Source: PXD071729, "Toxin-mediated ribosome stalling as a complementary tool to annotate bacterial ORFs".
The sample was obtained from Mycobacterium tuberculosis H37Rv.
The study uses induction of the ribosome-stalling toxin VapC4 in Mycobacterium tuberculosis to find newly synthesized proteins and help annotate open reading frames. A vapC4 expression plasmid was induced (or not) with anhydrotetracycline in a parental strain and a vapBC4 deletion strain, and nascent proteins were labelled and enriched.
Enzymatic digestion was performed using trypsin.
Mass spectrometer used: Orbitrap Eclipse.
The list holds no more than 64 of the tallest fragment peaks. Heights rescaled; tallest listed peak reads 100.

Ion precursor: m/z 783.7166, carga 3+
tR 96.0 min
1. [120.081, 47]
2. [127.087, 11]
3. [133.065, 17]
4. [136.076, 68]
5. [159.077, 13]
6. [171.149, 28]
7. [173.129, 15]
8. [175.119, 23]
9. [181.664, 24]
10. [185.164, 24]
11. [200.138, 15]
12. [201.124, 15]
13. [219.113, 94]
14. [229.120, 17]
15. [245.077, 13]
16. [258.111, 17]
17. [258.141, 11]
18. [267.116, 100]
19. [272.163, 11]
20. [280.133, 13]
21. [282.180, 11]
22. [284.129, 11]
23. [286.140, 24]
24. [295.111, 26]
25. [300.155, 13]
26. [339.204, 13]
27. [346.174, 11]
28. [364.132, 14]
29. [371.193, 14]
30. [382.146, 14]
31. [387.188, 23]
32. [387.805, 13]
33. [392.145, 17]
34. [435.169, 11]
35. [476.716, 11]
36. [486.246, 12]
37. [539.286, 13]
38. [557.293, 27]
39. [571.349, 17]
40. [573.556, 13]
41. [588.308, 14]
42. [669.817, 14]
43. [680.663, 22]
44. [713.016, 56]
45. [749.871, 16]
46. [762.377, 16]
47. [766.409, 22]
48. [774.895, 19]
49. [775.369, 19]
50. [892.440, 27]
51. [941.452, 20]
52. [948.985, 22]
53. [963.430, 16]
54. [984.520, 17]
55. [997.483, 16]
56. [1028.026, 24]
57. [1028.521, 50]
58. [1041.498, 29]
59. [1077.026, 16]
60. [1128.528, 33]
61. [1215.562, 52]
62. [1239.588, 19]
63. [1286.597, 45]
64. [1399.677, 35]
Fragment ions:
1041.50	y10
1128.53	y11 +S
1215.56	y12 +S
1286.60	y13 +A
1399.68	y14 +L
749.87	y15 2+ +V
892.44	y18 2+ +DVA
948.99	y19 2+ +L
984.52	y20 2+ +A
1028.03	y21 2+ +S
295.11	b2 +YM
382.15	b3 +S
258.14	y2-NH3
364.13	b3-H2O
435.17	b4-H2O
267.12	a2
258.11	int(EGA)
272.16	int(SAL)
286.14	int(DVA)
300.16	int(ALD)
387.19	int(SALD)
136.08	immonium Y
1028.52	y21 2+ M+1
Candidate peptides:
  YMSALDVAVLASSTGHDVEGAQK | fairly high, 90%
Monoisotopic mass: 2348.1318 Da | Precursor mass error: -1.6 ppm | Intensity explained: 45% | Order taken from the database: Y1-M2, D6-A8, T14-K23